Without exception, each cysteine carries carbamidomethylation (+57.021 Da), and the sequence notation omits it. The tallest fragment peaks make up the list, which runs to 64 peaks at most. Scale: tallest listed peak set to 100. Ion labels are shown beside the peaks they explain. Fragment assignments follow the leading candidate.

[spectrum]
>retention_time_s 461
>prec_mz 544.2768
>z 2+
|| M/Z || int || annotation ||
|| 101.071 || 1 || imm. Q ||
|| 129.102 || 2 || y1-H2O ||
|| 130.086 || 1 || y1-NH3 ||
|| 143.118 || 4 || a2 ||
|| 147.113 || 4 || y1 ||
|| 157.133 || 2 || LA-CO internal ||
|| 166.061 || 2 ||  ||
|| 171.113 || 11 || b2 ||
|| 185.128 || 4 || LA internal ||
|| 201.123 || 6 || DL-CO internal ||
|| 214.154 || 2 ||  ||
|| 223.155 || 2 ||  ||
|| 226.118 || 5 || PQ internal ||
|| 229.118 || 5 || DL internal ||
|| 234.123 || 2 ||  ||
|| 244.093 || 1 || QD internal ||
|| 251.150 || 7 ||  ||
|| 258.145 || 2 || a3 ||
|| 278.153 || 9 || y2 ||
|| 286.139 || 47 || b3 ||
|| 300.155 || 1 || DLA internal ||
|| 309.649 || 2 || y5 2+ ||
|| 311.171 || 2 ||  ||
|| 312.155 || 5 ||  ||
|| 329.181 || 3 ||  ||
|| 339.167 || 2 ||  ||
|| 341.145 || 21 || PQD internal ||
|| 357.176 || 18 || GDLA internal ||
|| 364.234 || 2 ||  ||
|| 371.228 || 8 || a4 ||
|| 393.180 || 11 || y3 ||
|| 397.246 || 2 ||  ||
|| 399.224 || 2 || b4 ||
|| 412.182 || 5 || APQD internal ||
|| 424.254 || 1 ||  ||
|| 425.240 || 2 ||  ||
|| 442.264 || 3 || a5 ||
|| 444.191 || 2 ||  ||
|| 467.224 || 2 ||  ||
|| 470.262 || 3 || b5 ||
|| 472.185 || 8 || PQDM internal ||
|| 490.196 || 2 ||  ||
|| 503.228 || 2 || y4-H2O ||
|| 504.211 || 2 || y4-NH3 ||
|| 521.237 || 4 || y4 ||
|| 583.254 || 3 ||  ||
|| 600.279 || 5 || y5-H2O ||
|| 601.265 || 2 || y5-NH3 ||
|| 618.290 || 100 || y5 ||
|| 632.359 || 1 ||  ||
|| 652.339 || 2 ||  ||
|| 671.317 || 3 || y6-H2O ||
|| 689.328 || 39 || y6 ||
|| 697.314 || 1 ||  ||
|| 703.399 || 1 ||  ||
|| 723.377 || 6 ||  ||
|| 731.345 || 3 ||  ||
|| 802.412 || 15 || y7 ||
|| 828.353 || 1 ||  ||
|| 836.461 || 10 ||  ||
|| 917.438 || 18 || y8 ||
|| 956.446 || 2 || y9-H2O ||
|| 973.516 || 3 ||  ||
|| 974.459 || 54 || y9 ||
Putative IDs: {"IGDLAPQDMK": "very strong, 99%"}
Chemical formula: C46H78N12O16S | Monoisotopic mass: 1086.5379 Da | Mass error: +1.0 ppm | Share of listed intensity explained: 86% | Bond coverage: 9 of 9

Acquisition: Sample conditions: material: cells. enzyme=trypsin. The instrument was Orbitrap Fusion Lumos.